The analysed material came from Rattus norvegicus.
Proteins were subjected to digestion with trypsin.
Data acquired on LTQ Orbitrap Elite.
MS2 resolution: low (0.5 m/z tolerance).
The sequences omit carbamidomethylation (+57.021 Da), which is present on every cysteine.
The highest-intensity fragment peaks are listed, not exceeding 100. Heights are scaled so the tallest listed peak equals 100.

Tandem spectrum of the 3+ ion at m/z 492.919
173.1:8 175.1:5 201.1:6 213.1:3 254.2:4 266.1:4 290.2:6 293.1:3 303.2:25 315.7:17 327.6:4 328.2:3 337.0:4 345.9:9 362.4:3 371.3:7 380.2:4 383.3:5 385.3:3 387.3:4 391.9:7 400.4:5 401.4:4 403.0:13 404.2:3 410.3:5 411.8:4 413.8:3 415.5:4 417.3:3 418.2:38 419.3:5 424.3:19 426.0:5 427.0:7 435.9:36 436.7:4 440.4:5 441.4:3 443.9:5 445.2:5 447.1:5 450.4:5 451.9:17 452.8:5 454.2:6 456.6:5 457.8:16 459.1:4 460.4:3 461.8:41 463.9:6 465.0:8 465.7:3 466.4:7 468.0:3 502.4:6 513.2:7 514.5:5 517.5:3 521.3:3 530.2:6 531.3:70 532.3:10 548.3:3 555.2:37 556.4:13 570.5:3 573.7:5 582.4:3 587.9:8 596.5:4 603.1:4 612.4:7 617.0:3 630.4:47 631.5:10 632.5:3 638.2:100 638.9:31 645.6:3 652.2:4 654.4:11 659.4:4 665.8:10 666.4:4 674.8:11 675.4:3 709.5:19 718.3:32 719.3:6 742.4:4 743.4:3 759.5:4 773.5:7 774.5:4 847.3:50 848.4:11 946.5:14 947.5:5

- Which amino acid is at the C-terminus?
  K (lysine).

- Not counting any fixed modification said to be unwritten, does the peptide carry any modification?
  Negative.

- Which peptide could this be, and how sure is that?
    RPEGDYEVLDRK, probability 99%

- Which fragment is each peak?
  y4: 531.3
b7: 847.3
y5: 630.4
y7^2: 461.8
y3: 418.2
b5: 555.2
b6: 718.3
y2: 303.2
b7^2: 424.3
y5^2: 315.7
b8: 946.5
b5 isotope: 556.4
b7 isotope: 848.4
y4 isotope: 532.3
y5 isotope: 631.5
b11^2: 665.8
b10^2: 587.9
b6 isotope: 719.3
b3: 383.3
y3 isotope: 419.3
b8 isotope: 947.5
b2: 254.2
y6^2: 380.2
y6: 759.5

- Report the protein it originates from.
  Golgin B1 (Golgb1, G3V6A8), residues 585 to 596.

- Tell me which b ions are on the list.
  b2, b3, b5, b6, b7, b8, b10 and b11.

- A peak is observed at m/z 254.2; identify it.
  It is b2 at m/z 254.2: the first 2 residues (RP), charge 1+.